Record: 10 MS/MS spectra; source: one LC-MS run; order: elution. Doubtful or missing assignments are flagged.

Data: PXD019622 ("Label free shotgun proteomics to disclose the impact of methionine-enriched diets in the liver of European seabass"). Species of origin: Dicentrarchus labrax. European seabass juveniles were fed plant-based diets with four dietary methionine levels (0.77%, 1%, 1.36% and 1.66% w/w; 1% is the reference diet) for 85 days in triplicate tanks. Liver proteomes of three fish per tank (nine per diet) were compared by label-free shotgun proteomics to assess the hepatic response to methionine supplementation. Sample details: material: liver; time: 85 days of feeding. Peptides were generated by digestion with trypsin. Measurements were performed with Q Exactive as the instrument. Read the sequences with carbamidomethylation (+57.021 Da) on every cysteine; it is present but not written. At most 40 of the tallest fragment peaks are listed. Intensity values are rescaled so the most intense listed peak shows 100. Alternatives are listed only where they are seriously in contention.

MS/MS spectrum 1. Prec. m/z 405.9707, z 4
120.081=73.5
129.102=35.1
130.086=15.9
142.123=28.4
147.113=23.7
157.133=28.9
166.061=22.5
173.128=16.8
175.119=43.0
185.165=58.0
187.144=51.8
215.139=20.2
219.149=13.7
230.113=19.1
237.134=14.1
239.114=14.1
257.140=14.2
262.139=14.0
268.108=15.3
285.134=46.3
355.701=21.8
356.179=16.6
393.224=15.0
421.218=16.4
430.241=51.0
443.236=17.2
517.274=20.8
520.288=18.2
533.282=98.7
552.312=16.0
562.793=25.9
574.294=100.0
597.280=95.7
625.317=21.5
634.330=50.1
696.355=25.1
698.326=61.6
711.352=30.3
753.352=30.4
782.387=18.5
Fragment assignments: none
Best hit: no confident match

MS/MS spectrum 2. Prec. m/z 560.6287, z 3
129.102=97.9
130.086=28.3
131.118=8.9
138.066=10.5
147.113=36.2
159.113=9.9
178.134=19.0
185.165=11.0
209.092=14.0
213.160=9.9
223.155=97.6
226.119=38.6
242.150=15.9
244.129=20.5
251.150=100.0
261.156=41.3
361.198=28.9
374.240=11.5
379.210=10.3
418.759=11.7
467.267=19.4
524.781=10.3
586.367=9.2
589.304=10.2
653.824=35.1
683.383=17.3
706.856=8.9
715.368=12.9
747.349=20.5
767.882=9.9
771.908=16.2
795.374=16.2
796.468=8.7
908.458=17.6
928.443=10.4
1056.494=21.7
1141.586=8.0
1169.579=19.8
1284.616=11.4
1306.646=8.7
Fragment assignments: none
Best hit: no peptide assigned

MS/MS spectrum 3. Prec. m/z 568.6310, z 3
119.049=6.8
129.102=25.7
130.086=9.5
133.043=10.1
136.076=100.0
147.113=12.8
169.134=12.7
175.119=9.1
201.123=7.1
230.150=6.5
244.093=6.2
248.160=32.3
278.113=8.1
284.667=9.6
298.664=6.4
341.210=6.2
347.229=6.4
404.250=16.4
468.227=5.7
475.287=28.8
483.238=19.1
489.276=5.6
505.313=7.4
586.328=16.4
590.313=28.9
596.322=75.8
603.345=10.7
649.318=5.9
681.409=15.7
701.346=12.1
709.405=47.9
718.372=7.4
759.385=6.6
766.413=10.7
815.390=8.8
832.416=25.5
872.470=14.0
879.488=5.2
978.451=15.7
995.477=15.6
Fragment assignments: none
Best hit: not identified

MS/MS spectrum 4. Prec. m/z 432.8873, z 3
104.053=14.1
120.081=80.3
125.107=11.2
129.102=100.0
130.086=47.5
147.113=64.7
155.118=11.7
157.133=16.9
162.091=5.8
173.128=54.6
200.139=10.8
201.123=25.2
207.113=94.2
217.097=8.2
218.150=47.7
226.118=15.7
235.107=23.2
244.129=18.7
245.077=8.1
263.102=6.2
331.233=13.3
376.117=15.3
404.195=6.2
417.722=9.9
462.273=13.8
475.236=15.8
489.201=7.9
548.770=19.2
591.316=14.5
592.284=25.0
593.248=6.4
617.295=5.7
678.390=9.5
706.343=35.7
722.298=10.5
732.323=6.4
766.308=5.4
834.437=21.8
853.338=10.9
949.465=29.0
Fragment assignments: none
Best hit: unidentified

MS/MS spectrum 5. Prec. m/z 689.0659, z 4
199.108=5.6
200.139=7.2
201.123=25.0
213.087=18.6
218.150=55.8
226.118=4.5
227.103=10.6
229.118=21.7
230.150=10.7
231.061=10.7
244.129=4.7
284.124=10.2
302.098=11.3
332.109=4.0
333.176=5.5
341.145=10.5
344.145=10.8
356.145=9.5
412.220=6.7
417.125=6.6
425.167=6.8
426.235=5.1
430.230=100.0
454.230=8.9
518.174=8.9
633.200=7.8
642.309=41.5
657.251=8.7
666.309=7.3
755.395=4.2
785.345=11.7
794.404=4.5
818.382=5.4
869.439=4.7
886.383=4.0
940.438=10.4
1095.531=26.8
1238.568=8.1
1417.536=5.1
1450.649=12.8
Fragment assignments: none
Best hit: not identified

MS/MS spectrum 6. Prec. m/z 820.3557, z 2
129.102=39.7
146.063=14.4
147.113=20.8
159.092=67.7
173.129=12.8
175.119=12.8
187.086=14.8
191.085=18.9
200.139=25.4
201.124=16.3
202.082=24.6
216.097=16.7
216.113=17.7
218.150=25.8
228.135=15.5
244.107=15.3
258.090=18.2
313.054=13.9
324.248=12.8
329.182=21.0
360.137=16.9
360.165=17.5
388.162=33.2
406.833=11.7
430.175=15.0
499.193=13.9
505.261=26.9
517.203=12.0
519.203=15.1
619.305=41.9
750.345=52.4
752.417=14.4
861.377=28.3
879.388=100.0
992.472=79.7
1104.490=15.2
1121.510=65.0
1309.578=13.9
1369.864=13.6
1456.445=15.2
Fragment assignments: none
Best hit: none found

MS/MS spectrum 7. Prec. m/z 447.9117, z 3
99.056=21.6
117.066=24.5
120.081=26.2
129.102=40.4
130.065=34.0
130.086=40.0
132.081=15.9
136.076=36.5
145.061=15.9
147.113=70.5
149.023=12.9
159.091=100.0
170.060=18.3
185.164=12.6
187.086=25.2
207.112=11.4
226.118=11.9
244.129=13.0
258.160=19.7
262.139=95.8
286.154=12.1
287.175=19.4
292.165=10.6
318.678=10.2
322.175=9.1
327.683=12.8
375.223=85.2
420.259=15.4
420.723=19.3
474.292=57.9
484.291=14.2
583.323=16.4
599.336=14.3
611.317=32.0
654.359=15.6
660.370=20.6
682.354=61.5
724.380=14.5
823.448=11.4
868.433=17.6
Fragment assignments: none
Best hit: not identified

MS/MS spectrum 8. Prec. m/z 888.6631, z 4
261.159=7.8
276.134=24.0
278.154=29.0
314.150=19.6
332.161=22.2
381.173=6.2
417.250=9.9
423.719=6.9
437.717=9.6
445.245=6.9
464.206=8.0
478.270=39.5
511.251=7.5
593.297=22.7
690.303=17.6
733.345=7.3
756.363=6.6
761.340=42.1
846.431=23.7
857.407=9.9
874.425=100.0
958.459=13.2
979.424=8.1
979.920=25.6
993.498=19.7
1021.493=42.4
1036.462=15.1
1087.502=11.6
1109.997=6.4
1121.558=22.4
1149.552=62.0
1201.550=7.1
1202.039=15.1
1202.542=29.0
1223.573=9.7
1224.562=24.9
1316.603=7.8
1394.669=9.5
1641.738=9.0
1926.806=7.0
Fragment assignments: none
Best hit: no confident match

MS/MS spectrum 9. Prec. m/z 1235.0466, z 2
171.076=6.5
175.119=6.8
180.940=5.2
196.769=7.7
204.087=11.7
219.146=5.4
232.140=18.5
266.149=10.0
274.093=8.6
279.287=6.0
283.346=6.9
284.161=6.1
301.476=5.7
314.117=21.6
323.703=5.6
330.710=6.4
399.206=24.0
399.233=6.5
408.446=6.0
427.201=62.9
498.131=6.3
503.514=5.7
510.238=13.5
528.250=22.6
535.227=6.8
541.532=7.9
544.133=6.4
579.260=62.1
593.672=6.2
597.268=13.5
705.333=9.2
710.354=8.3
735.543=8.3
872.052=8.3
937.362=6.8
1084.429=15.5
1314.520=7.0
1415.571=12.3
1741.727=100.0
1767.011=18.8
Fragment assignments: none
Best hit: not identified

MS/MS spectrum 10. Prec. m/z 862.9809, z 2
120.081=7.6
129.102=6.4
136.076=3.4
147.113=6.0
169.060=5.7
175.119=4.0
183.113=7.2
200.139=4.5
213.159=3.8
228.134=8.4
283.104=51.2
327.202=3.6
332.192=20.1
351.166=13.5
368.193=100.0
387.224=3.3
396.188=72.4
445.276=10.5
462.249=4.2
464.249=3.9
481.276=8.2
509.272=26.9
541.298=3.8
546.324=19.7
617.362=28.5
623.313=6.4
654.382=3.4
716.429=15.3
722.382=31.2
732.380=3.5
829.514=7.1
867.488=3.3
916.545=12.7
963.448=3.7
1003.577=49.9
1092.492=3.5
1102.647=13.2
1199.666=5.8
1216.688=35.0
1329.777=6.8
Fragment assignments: none
Best hit: no confident match